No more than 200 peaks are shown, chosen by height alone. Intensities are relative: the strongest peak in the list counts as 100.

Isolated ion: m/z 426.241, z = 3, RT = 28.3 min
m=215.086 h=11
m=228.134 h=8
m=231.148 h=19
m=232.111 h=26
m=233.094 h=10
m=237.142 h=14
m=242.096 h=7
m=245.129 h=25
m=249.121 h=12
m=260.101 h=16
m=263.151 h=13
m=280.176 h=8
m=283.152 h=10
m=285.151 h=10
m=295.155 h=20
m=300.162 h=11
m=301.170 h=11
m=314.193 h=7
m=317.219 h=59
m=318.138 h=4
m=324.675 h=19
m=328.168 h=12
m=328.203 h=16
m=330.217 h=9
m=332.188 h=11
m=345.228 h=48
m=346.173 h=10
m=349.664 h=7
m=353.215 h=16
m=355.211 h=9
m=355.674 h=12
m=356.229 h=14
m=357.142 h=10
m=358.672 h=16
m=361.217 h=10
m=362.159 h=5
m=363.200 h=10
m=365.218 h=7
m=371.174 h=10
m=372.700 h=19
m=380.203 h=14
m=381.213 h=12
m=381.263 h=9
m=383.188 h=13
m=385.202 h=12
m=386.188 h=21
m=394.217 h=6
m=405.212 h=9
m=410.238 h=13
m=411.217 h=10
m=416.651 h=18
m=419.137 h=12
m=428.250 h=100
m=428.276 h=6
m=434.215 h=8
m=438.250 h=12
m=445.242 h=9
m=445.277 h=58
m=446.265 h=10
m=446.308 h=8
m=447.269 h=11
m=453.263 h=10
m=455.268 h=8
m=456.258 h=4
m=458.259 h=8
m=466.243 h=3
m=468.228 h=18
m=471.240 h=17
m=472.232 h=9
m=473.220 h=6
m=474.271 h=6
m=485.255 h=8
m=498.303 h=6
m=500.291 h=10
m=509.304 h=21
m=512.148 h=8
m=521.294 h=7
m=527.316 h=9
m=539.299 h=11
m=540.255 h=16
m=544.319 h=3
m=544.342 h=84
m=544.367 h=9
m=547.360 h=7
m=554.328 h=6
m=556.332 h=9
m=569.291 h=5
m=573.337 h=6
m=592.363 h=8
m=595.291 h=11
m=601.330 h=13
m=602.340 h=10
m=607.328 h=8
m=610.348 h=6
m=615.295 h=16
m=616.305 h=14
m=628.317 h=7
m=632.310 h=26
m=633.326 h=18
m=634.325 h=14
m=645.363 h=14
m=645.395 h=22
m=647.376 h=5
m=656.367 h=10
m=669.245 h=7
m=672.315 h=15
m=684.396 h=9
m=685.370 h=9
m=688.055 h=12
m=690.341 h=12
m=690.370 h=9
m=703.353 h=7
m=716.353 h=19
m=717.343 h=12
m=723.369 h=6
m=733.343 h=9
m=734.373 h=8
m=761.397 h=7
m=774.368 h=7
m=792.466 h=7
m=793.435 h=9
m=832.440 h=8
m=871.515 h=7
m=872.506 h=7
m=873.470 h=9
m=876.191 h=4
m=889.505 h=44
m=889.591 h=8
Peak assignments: a2 (232.111) | b2-H2O (242.096) | y6-H2O^2 (314.193) | y3 (317.219) | b6-NH3^2 (358.672) | b3-NH3 (371.174) | y4-NH3 (428.250) | PFTV internal (445.242) | y4 (445.277) | b4-NH3 (468.228) | b8-NH3^2 (472.232) | KPFT internal (474.271) | b4 (485.255) | y9^2 (509.304) | y5-NH3 (527.316) | y5 (544.342) | b5-NH3 (615.295) | b5 (632.310) | y6 (645.395) | b6-NH3 (716.353) | y7 (792.466) | b7 (832.440) | y8-H2O (871.515) | y8 (889.505)
Peptide: C(cam)VKPFTVQGLK
Posterior probability: 99%
PTMs: carbamidomethylation on C1
Elemental formula: C58H97N15O15S
Calculated mass: 1275.7009 Da
Source protein: Chemotaxis receiver domain protein cheYII (CCNA_00446, A0A0H3C4P3)
Stretches of unproven order: C1-V2, G9-K11

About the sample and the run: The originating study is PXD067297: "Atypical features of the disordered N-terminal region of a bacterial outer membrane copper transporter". Source organism: Caulobacter vibrioides NA1000. Sample conditions: strain: NA1000; medium: PYE. Cleavage enzyme: trypsin. Measurements were performed with timsTOF Pro as the instrument.